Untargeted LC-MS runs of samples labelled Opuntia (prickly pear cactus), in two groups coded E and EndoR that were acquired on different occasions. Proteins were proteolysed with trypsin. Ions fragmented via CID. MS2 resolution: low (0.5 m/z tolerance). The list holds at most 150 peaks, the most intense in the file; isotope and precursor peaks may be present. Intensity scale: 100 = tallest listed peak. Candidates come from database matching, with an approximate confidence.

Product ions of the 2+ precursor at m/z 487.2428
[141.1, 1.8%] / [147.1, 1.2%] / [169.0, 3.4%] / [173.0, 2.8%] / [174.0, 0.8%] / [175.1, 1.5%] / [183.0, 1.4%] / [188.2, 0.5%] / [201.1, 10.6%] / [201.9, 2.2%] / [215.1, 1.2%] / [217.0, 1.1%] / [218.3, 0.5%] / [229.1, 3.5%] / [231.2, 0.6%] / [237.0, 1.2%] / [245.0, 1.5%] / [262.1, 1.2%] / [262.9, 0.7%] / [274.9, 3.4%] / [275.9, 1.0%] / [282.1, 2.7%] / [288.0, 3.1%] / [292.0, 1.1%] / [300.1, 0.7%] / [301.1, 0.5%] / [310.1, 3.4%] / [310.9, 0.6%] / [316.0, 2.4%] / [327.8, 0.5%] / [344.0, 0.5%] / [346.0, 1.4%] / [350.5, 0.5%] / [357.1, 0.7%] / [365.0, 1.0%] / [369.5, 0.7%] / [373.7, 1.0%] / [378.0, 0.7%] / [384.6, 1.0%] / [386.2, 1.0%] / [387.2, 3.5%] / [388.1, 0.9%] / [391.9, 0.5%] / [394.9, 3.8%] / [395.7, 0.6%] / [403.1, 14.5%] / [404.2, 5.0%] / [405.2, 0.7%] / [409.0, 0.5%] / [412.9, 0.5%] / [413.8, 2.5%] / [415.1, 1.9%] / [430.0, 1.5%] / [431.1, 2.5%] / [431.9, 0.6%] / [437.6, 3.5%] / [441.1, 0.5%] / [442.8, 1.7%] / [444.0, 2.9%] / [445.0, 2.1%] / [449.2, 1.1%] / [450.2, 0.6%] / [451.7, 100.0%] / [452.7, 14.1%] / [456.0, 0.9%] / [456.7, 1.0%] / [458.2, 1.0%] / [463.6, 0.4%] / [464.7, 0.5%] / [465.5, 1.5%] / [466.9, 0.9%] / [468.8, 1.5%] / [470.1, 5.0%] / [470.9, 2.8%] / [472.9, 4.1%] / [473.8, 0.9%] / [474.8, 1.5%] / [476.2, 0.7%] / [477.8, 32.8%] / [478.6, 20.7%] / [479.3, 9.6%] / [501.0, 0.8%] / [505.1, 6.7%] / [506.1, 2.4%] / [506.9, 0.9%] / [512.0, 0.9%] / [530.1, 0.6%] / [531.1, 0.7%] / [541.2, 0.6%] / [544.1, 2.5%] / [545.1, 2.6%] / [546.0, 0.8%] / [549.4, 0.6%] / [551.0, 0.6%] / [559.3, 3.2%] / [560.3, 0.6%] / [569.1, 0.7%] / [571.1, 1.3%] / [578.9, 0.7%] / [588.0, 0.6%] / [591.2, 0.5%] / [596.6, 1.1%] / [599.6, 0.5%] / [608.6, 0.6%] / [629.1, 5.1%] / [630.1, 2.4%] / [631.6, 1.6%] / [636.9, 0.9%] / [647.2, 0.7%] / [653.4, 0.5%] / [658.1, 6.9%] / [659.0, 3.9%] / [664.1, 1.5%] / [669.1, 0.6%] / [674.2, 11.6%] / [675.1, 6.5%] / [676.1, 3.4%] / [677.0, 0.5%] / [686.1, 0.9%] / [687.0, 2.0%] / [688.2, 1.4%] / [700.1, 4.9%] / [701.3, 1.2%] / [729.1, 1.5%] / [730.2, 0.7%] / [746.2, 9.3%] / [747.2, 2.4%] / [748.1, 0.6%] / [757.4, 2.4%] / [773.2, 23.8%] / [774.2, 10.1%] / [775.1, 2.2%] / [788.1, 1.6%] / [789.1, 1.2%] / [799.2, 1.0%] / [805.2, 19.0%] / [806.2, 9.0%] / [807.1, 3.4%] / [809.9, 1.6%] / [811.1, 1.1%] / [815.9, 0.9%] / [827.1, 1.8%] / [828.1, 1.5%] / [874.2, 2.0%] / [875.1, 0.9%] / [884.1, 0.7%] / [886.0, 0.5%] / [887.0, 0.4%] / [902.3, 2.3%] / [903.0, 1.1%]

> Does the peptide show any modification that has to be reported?
No, nothing to report.

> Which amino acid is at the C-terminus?
The residue is lysine (K).

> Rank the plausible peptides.
APFNAYYK [99%]

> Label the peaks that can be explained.
169.0 b2, 288.0 a3, 310.1 y2, 316.0 b3, 403.1 y6++, 451.7 y7++, 477.8 p-H2O++, 544.1 y4, 658.1 y5, 659.0 y5 isotope, 805.2 y6, 806.2 y6 isotope, 902.3 y7

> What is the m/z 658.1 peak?
m/z 658.1 is labelled y5, which refers to the last 5 residues (NAYYK), charge 1+.

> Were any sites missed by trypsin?
Missed sites: 0.

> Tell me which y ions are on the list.
y2, y4, y5, y6 and y7.